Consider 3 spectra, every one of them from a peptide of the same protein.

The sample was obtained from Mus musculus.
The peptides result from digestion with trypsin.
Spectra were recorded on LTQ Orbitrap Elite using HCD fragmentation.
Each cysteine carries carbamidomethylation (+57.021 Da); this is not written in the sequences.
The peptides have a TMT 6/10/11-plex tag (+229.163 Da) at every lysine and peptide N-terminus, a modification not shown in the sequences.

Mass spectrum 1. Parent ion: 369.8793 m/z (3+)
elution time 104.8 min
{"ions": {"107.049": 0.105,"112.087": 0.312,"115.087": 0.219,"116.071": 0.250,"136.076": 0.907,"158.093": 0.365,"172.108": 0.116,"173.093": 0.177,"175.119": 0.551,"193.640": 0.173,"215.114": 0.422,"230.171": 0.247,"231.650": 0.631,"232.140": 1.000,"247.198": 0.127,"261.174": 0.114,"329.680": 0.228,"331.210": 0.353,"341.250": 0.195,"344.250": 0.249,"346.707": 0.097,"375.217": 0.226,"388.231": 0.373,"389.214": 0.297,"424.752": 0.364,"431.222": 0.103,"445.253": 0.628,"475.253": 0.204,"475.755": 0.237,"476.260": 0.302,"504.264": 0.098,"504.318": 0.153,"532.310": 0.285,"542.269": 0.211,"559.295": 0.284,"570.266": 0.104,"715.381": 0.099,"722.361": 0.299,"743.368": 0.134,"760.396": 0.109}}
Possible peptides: {"RYNGGVGR": "99%"}
Peak labels: 112.087: imm R-NH3 | 136.076: imm Y | 158.093: y1-NH3+ | 175.119: y1+ | 193.640: b1++ | 215.114: y2-NH3+ | 230.171: whole tag | 232.140: y2+ | 331.210: y3+ | 388.231: y4+ | 389.214: b5++ | 445.253: y5+ | 532.310: b2-NH3+ | 542.269: y6-NH3+ | 559.295: y6+ | 722.361: y7+ | 760.396: b5-NH3+

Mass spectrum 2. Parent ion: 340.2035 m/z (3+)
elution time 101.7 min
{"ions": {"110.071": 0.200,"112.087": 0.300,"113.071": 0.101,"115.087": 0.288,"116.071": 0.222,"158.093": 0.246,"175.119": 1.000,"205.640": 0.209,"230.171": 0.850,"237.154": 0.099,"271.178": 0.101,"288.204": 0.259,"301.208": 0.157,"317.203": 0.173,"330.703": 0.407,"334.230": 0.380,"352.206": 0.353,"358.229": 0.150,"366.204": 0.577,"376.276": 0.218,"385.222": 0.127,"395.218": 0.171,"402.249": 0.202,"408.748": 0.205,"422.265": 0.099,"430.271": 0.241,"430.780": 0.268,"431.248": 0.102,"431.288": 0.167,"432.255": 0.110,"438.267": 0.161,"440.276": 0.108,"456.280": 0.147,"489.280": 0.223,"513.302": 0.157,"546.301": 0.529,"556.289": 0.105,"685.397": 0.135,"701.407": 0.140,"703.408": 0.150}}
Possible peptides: {"SRGSNLR": "99%"}
Peak labels: 112.087: imm R-NH3 | 158.093: y1-NH3+ | 175.119: y1+ | 230.171: whole tag | 237.154: b2++ | 271.178: y2-NH3+ | 288.204: y2+ | 317.203: b1+ | 366.204: b5++ | 385.222: y3-NH3+ | 402.249: y3+ | 456.280: b2-NH3+ | 489.280: y4+ | 513.302: b3-NH3+ | 546.301: y5+

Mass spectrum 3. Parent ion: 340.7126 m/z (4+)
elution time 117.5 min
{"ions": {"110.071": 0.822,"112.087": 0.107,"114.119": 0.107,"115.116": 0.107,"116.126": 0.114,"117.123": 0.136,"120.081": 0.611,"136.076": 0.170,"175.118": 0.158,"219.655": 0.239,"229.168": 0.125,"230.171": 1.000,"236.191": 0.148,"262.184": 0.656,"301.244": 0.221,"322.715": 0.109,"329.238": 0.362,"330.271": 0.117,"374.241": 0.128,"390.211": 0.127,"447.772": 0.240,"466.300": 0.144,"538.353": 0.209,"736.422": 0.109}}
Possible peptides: {"VHFKNTR": "99%"}
Peak labels: 110.071: imm H | 112.087: imm R-NH3 | 120.081: imm F | 175.118: y1+ | 230.171: whole tag | 301.244: a1+ | 329.238: b1+ | 374.241: y4++ | 390.211: y3+ | 447.772: y5++ | 466.300: b2+

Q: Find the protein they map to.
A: Large ribosomal subunit protein uL22 (Rpl17, Q9CPR4).

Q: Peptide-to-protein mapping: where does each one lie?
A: SRGSNLR (17-23), VHFKNTR (24-30), RYNGGVGR (62-69).

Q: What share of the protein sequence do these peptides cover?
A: Together they cover 22 out of 184 residues (12%).